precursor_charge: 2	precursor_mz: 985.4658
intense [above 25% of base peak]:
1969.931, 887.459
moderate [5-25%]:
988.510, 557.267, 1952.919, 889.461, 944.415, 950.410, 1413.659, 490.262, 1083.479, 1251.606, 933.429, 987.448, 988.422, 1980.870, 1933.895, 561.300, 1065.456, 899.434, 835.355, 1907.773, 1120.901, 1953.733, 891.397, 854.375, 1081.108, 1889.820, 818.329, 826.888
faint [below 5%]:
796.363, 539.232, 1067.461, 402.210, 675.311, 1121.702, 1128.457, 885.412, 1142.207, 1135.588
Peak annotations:
| m/z | ion |
|---|---|
| 1969.931 | precursor |
| 887.459 | y8 |
| 988.510 | y9 |
| 557.267 | b5 |
| 1413.659 | y12 |
| 490.262 | y4 |
| 1083.479 | b9 |
| 561.300 | y5 |
| 1065.456 | b9-H2O |
| 899.434 | y15 2+ |
| 835.355 | b7 |
| 818.329 | b7-NH3 |
| 826.888 | y14-NH3 2+ |
| 1135.588 | y10 |
ID: ATQQQYDFTPTQASVER, 0.90
Chemical formula: C84H128N24O31
Theoretical neutral mass: 1968.9177 Da
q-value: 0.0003
Organism: Mus musculus

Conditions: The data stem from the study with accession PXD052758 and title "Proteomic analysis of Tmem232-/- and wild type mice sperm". The material is from Mus musculus. Experimental condition: material: sperm from caudal epididymis; time: 8 weeks old; multiplexed genotypes: Tmem232 knockout and wild type. enzyme=trypsin. What were the spectra measured on? timsTOF Pro. The software merged each recognised isotope cluster into one peak at charge 1.